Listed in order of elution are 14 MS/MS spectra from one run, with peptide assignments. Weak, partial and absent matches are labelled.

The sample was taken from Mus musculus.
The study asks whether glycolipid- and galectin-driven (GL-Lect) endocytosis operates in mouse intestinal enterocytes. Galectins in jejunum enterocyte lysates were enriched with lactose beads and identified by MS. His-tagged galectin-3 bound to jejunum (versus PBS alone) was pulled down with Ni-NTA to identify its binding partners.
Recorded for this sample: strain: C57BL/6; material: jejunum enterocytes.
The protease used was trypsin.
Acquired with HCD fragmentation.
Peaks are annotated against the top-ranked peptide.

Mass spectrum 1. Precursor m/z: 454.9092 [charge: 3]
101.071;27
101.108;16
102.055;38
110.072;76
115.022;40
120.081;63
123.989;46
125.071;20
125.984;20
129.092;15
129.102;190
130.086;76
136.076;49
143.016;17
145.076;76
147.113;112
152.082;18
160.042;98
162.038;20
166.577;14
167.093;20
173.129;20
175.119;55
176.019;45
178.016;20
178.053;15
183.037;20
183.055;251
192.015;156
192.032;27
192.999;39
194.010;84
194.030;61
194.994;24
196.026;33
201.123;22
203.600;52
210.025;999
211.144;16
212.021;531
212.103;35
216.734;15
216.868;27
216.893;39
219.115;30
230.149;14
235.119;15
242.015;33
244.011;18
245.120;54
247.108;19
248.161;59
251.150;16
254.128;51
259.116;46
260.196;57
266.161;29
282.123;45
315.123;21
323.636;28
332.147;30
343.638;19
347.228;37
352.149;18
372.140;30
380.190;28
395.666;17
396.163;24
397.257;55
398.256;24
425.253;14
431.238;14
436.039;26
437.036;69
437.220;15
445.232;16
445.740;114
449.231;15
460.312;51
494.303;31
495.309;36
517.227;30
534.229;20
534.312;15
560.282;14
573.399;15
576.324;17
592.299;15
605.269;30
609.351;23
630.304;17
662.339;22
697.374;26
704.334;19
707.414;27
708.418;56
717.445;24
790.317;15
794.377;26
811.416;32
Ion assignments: 101.071 is Imm-Q; 101.108 is Imm-K; 102.055 is Imm-E; 110.072 is Imm-H; 129.102 is y1-H2O; 130.086 is y1-NH3; 147.113 is y1; 166.577 is b2^2; 167.093 is a1; 230.149 is y2-H2O; 248.161 is y2; 259.116 is b4^2; 315.123 is b5-NH3^2; 323.636 is b5^2; 332.147 is b2; 343.638 is b6-NH3^2; 347.228 is y3; 352.149 is b6^2; 395.666 is b7^2; 449.231 is precursor-NH3^3; 460.312 is y4; 517.227 is b4; 573.399 is y5; 717.445 is y7; 790.317 is b7
Putative peptide: (cam)-HHGQEGSILVTK 0.30; alternatively HH(cam)GQEGSILVTK 0.05

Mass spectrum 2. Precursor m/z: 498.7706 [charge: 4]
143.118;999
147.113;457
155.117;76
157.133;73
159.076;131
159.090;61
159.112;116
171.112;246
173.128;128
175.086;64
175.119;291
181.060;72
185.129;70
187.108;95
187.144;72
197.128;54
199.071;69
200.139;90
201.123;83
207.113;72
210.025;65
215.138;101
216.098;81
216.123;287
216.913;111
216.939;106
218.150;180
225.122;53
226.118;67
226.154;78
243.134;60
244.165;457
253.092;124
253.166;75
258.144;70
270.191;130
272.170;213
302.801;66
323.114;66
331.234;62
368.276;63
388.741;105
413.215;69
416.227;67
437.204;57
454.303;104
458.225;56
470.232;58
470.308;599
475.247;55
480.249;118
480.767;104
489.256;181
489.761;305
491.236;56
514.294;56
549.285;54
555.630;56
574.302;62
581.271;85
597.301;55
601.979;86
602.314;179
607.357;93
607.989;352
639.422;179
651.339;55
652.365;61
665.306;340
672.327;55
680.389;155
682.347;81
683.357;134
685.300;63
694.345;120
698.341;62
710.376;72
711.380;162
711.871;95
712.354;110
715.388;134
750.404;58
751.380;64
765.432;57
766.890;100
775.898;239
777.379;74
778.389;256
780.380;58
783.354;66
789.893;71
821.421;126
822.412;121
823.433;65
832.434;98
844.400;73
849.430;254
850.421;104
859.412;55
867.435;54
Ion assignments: 143.118 is a2; 147.113 is y1; 159.090 is Imm-W; 171.112 is b2; 226.154 is y2-H2O; 244.165 is y2; 388.741 is y7^2; 454.303 is y4; 574.302 is y15^3; 607.989 is y16^3; 639.422 is y6; 711.380 is y12^2; 766.890 is y13-H2O^2; 775.898 is y13^2; 823.433 is y14-H2O^2; 832.434 is y14^2
Putative peptide: GITGIEDKEAW(ox)HGKPLPK 0.65

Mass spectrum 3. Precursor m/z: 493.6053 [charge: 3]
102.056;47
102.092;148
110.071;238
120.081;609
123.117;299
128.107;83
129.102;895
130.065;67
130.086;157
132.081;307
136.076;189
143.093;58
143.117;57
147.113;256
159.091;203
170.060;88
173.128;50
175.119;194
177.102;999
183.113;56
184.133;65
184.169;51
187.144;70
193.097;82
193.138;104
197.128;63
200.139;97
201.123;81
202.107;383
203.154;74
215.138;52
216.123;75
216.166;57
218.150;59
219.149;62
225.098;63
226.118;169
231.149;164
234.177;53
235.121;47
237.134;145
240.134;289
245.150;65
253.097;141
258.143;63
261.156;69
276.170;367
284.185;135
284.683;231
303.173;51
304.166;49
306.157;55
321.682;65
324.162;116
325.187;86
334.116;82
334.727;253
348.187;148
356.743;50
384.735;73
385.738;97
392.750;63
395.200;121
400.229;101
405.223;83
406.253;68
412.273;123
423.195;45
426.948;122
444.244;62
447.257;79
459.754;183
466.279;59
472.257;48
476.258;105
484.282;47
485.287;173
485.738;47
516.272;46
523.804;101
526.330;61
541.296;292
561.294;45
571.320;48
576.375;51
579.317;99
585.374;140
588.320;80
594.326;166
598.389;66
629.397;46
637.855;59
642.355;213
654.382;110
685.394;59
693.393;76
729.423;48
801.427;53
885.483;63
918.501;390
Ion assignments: 102.056 is Imm-E; 120.081 is Imm-F; 129.102 is y1-H2O; 130.086 is y1-NH3; 147.113 is y1; 177.102 is a1; 261.156 is y2; 276.170 is a2; 304.166 is b2; 325.187 is int. PQV; 348.187 is y3; 447.257 is y4; 459.754 is y8^2; 472.257 is int. PQVF; 523.804 is y9^2; 561.294 is b4; 571.320 is int. PQVFV; 579.317 is y10-H2O^2; 588.320 is y10^2; 594.326 is y5; 637.855 is y11^2; 693.393 is y6; 885.483 is b7; 918.501 is y8
Putative peptide: (cam)-FVEKPQVFVSNK 0.85

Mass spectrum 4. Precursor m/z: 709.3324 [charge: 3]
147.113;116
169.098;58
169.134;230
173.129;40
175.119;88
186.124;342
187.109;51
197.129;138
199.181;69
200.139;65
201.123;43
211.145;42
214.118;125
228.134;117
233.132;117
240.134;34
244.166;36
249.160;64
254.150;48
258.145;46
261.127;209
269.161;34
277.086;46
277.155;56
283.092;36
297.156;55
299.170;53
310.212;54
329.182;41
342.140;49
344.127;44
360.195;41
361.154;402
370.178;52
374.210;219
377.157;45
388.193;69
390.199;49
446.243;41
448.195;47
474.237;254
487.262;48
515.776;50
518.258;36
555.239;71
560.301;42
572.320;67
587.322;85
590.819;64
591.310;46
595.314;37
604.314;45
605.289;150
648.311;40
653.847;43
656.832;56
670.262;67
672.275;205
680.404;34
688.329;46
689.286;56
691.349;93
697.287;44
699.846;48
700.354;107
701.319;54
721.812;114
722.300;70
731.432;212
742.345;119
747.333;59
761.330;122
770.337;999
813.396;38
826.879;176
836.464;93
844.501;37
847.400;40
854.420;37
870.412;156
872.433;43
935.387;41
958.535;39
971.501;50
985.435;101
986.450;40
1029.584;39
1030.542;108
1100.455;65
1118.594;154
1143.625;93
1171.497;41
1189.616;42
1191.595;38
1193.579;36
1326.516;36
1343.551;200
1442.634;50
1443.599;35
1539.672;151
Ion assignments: 147.113 is y1; 169.134 is int. PV-CO; 186.124 is a2; 197.129 is int. PV; 211.145 is int. LP; 214.118 is b2; 233.132 is int. M(ox)L-CO; 254.150 is int. PVG; 258.145 is y2-H2O; 261.127 is int. M(ox)L; 297.156 is b3-CH4SO; 310.212 is int. LPV; 344.127 is b3-NH3; 360.195 is int. VM(ox)L; 361.154 is b3; 374.210 is int. M(ox)LL; 390.199 is y3; 446.243 is a4; 474.237 is b4; 518.258 is y4; 555.239 is int. PVGS(fo)AD; 587.322 is b5; 605.289 is y5; 672.275 is y13^2; 721.812 is y14^2; 742.345 is y6; 761.330 is y15-H2O^2; 770.337 is y15^2; 826.879 is y16^2; 870.412 is y8; 985.435 is y9; 1100.455 is y10; 1171.497 is y11; 1326.516 is y13-NH3; 1343.551 is y13; 1539.672 is y15
Putative peptide: NVM(ox)LLPVGS(fo)ADDGAHSQNEK 0.90

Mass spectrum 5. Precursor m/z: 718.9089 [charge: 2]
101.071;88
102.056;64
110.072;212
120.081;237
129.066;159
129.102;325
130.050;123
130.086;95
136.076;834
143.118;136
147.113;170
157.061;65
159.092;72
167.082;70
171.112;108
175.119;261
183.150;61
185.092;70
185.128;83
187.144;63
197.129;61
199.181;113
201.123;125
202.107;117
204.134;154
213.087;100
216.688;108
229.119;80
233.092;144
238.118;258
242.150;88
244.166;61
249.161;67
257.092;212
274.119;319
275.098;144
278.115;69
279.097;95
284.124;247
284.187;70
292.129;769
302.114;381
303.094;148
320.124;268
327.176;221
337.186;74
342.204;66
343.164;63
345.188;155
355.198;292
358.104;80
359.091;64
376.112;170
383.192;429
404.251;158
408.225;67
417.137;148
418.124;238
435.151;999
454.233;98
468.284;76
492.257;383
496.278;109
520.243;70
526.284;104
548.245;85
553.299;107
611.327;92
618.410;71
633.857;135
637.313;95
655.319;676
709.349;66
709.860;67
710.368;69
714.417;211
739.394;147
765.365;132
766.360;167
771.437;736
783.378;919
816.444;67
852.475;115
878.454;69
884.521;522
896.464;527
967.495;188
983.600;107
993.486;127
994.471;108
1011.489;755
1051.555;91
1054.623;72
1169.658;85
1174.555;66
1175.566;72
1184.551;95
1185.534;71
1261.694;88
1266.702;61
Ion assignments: 129.102 is y1-H2O; 130.086 is y1-NH3; 143.118 is a2; 147.113 is y1; 171.112 is b2; 204.134 is y2; 355.198 is a4; 383.192 is b4; 404.251 is y4; 454.233 is b5; 553.299 is b6; 633.857 is y13^2; 714.417 is y7; 771.437 is y8; 884.521 is y9; 983.600 is y10; 1054.623 is y11; 1169.658 is y12; 1266.702 is y13
Putative peptide: VAPS(fo)AVLGPNVSIGK 0.85

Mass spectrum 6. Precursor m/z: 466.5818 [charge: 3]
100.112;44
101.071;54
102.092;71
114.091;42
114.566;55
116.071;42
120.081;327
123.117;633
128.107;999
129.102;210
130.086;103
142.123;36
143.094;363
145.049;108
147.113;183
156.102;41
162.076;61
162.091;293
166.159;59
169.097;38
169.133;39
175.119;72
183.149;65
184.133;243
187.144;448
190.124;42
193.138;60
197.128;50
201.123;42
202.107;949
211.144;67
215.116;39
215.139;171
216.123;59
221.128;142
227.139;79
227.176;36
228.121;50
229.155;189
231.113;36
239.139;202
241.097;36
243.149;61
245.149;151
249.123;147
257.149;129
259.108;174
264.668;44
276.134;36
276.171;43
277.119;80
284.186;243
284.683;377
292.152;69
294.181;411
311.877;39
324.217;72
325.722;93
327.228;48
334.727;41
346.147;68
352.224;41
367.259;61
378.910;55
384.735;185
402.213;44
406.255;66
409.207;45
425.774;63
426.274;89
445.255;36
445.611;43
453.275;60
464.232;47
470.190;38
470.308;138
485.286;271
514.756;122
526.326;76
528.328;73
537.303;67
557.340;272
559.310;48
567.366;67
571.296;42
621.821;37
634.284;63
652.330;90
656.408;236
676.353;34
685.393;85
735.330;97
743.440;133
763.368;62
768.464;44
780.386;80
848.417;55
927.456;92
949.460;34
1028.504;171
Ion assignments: 101.071 is Imm-Q; 120.081 is Imm-F; 128.107 is a1; 129.102 is y1-H2O; 130.086 is y1-NH3; 147.113 is y1; 156.102 is b1; 229.155 is a2; 239.139 is b2-H2O; 257.149 is b2; 276.171 is y2-H2O; 294.181 is y2; 352.224 is b3-H2O; 409.207 is y3; 453.275 is b4-H2O; 464.232 is y7^2; 514.756 is y8^2; 537.303 is y4; 571.296 is y9^2; 621.821 is y10^2; 652.330 is y5; 763.368 is y6-NH3; 780.386 is y6; 927.456 is y7; 1028.504 is y8
Putative peptide: (ac)-ITITFQDKDFK 0.85

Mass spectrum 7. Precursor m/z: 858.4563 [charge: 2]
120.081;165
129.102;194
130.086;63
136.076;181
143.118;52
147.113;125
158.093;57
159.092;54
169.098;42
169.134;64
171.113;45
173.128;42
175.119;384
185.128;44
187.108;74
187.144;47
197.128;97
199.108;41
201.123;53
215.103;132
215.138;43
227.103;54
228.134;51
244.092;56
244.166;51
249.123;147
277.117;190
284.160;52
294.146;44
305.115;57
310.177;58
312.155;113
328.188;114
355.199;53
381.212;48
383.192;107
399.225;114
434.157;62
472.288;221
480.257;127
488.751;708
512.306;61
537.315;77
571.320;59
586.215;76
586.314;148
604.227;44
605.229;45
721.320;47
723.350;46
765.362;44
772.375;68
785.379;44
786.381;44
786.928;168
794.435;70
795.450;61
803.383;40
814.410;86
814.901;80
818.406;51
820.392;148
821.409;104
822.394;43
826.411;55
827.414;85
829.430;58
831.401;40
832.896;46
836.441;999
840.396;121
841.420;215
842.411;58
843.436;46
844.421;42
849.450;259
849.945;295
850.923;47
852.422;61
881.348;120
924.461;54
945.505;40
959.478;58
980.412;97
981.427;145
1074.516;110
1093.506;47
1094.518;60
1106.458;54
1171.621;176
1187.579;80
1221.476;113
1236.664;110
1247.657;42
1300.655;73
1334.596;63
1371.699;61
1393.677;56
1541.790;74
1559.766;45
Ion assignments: 136.076 is Imm-Y; 158.093 is y1-NH3; 175.119 is y1; 187.108 is a2; 215.103 is b2; 310.177 is b3-H2O; 328.188 is b3; 381.212 is b4-H2O; 399.225 is b4; 480.257 is y4; 488.751 is y8^2; 512.306 is b5; 723.350 is y6; 786.928 is y14^2; 820.392 is y7; 849.450 is precursor-H2O^2; 849.945 is precursor-NH3^2; 959.478 is y8-NH3; 1187.579 is y10-NH3; 1236.664 is b11; 1300.655 is y11-NH3; 1371.699 is y12-NH3; 1541.790 is b14
Putative peptide: (ac)-TALALLDRPNEYAAR 0.75

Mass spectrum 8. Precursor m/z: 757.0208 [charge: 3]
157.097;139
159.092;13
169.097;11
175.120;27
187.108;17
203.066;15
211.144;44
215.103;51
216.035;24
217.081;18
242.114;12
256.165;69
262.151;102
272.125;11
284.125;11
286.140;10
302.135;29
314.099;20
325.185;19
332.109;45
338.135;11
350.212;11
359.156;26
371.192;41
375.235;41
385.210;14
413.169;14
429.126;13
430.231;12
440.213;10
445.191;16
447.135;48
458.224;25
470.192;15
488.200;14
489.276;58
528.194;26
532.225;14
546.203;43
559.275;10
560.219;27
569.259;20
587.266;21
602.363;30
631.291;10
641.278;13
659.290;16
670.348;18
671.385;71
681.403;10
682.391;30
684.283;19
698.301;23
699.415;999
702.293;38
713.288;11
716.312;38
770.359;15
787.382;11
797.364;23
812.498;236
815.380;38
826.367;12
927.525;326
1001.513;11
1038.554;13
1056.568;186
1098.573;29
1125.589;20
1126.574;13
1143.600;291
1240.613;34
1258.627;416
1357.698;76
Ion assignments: 159.092 is Imm-W; 175.120 is y1; 671.385 is y7; 713.288 is b6; 826.367 is b7; 1001.513 is y10; 1098.573 is y11
Putative peptide: (ac)-NQQDGQLEESPGSWPGAGTIR 0.40

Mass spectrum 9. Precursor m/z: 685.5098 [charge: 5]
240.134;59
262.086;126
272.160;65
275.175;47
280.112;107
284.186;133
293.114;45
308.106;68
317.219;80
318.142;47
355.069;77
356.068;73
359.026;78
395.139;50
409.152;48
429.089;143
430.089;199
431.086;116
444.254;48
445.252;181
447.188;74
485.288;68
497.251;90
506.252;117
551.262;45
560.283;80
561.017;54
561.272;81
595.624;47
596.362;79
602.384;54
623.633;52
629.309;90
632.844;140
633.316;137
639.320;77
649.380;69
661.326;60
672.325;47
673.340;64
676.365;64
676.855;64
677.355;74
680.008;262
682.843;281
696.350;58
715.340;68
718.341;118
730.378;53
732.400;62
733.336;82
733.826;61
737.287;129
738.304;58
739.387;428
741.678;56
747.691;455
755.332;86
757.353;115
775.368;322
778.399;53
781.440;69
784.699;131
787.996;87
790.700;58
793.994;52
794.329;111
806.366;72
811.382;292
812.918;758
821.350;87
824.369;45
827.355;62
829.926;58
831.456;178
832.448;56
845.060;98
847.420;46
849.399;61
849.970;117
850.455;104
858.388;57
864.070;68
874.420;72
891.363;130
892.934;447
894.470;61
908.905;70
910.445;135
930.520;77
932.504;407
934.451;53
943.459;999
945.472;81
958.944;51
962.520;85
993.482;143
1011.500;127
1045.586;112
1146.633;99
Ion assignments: 280.112 is a2; 308.106 is b2; 395.139 is b3; 445.252 is y4; 560.283 is y5; 661.326 is y6; 672.325 is y21^3; 715.340 is y22^3; 718.341 is y7; 737.287 is b6; 747.691 is y23^3; 755.332 is y16^2; 757.353 is y8-H2O; 775.368 is y8; 790.700 is y24^3; 845.060 is y25^3; 864.070 is y26^3; 891.363 is b8; 908.905 is y19^2; 945.472 is y10
Putative peptide: C(cam)FSIDNPGYEPEVVAVHPGGDTVAVGGTDGNVR, carrying a calcium ion in place of two protons (+37.947 Da) at an undetermined site 0.90

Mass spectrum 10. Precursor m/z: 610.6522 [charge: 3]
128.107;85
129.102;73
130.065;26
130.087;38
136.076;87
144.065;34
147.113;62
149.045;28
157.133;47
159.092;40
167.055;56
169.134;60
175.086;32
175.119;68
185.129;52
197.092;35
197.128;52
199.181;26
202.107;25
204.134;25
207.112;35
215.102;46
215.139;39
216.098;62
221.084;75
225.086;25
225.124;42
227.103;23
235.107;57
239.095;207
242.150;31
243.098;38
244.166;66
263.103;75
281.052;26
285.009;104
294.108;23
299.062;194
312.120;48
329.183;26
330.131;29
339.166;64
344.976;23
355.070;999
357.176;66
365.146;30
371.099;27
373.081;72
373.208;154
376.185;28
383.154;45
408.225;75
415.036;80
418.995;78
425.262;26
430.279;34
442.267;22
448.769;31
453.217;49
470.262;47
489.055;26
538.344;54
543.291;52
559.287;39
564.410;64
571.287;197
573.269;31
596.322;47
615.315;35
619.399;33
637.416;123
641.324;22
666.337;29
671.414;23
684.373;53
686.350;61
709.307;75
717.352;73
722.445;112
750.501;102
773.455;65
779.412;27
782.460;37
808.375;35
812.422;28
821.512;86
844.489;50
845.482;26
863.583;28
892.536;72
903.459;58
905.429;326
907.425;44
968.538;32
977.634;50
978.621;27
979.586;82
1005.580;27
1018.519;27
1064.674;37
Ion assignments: 129.102 is y1-H2O; 130.087 is y1-NH3; 147.113 is y1; 157.133 is a2; 159.092 is Imm-W; 185.129 is b2; 373.208 is y3; 559.287 is y4; 615.315 is b5; 686.350 is b6; 717.352 is y6; 903.459 is y8
Putative peptide: LAEW(ox)VAIQSVSAWPEK 0.40

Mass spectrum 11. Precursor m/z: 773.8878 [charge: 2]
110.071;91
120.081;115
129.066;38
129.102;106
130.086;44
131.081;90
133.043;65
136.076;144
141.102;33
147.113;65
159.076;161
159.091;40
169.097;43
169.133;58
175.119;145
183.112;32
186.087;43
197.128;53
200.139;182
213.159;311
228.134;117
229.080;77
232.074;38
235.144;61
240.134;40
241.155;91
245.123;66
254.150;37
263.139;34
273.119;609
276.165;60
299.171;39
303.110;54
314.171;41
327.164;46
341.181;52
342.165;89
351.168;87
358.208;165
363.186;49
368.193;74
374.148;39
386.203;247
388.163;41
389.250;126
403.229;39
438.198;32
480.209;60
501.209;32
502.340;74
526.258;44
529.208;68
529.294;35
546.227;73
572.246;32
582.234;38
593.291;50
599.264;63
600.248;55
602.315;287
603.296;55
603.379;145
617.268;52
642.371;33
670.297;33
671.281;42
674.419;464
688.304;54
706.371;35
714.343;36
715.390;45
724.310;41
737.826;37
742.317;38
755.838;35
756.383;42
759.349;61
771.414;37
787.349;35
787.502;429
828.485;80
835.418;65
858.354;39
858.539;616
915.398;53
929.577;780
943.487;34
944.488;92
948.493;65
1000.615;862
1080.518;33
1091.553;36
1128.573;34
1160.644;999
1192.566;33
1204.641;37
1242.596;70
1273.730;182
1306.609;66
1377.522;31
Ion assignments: 129.102 is y1-H2O; 130.086 is y1-NH3; 147.113 is y1; 213.159 is a2; 241.155 is b2; 351.168 is y3; 480.209 is y4; 529.294 is y5-CH4SO; 582.234 is b5-NH3; 593.291 is y5; 599.264 is b5; 706.371 is y6; 771.414 is y7-CH4SO; 835.418 is y7; 948.493 is y8; 1128.573 is y10-CH4SO; 1192.566 is y10; 1306.609 is y11
Putative peptide: (+26)-TLNDELEIIEGM(ox)K 0.40

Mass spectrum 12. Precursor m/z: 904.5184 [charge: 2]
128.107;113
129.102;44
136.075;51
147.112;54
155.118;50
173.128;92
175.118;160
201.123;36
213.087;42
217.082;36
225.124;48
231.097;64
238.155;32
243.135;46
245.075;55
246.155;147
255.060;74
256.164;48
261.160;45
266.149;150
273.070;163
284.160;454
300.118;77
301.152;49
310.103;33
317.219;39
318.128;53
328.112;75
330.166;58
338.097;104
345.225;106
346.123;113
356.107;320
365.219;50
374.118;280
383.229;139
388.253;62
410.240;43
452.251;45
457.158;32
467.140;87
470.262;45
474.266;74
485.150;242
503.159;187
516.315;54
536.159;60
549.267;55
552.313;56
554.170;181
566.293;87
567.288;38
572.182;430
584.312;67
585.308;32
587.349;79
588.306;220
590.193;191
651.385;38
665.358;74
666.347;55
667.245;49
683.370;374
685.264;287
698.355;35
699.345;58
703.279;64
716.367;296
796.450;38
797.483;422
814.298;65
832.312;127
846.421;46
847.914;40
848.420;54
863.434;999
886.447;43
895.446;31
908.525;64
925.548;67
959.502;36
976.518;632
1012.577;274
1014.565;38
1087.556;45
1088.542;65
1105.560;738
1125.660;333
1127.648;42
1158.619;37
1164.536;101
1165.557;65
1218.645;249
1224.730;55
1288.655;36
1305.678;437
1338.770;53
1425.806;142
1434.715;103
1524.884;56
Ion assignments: 128.107 is a1; 129.102 is y1-H2O; 147.112 is y1; 256.164 is a2; 266.149 is b2-H2O; 284.160 is b2; 301.152 is int. VSN; 317.219 is y3; 365.219 is b3-H2O; 383.229 is b3; 388.253 is y4; 410.240 is int. QPLA; 452.251 is b4-H2O; 470.262 is b4; 516.315 is y5; 552.313 is int. PLAQAA; 566.293 is b5-H2O; 587.349 is y6; 665.358 is b6-H2O; 666.347 is b6-NH3; 683.370 is b6; 796.450 is b7; 797.483 is y8; 908.525 is y9-NH3; 925.548 is y9; 1012.577 is y10; 1125.660 is y11; 1224.730 is y12; 1338.770 is y13; 1425.806 is y14; 1524.884 is y15
Putative peptide: (ac)-LQVSNVLSQPLAQAAVK 0.80

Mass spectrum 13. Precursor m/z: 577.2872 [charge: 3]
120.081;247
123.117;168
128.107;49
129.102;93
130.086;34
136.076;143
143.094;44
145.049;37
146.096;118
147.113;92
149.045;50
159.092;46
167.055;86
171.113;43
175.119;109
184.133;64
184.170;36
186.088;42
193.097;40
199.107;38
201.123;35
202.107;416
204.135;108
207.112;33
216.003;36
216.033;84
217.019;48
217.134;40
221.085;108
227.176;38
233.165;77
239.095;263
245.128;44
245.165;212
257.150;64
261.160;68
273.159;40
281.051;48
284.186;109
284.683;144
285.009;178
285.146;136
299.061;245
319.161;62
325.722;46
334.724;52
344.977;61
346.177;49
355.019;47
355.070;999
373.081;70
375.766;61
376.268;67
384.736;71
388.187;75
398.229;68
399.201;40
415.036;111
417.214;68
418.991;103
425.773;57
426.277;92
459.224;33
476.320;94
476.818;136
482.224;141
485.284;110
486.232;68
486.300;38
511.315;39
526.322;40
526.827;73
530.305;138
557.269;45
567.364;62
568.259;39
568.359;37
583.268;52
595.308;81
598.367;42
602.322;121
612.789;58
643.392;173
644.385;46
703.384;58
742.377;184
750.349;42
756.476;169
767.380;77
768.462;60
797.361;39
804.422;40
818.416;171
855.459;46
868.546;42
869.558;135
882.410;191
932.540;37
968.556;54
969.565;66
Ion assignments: 120.081 is Imm-F; 129.102 is y1-H2O; 130.086 is y1-NH3; 136.076 is Imm-Y; 146.096 is a1; 147.113 is y1; 204.135 is y2; 217.134 is a2; 245.128 is b2; 319.161 is y3; 346.177 is b3; 399.201 is b4-H2O; 417.214 is b4; 482.224 is y4; 486.232 is b5-H2O; 557.269 is b6-H2O; 595.308 is y5; 742.377 is y6; 855.459 is y7
Putative peptide: (+26)-FATASADGQIFIYDGK 0.70

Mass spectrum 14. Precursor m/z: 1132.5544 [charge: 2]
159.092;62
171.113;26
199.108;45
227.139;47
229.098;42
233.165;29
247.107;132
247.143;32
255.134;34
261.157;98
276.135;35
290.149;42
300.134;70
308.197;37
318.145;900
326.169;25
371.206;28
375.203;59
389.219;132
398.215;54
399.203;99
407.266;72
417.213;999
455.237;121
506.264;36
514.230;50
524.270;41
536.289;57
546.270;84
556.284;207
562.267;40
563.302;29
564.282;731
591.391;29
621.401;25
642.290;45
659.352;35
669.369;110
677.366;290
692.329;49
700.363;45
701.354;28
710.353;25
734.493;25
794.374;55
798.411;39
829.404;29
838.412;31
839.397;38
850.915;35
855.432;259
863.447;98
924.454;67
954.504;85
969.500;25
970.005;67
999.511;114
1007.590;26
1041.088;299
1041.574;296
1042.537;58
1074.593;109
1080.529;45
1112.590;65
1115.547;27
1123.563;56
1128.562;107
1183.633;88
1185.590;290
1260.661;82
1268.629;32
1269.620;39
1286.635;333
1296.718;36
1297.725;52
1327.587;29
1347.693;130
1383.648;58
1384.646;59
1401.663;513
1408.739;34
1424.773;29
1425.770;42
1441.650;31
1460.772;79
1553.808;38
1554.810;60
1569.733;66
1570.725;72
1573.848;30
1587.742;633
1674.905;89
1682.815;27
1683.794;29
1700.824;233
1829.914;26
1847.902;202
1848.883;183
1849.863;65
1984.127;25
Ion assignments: 159.092 is Imm-W; 171.113 is int. AV; 229.098 is b2-H2O; 247.107 is b2; 247.143 is int. VF; 261.157 is y2; 290.149 is a3; 300.134 is b3-H2O; 318.145 is b3; 375.203 is int. GAVF; 389.219 is a4; 398.215 is y3; 399.203 is b4-H2O; 417.213 is b4; 455.237 is y4; 536.289 is a5; 546.270 is b5-H2O; 556.284 is y5; 562.267 is int. FLWD; 564.282 is b5; 659.352 is b6-H2O; 669.369 is y6; 677.366 is b6; 692.329 is y14-H2O^2; 794.374 is y15^2; 798.411 is y7; 838.412 is y8-NH3; 850.915 is y16^2; 855.432 is y8; 863.447 is b7; 924.454 is y17^2; 954.504 is y9; 1128.562 is y11; 1185.590 is y12; 1268.629 is y13-H2O; 1286.635 is y13; 1383.648 is y14-H2O; 1384.646 is y14-NH3; 1401.663 is y14; 1569.733 is y15-H2O; 1570.725 is y15-NH3; 1587.742 is y15; 1682.815 is y16-H2O; 1683.794 is y16-NH3; 1700.824 is y16; 1847.902 is y17; 1848.883 is b18-H2O
Putative peptide: (ac)-FGAVFLWDTGSSVGEITGHNK 0.85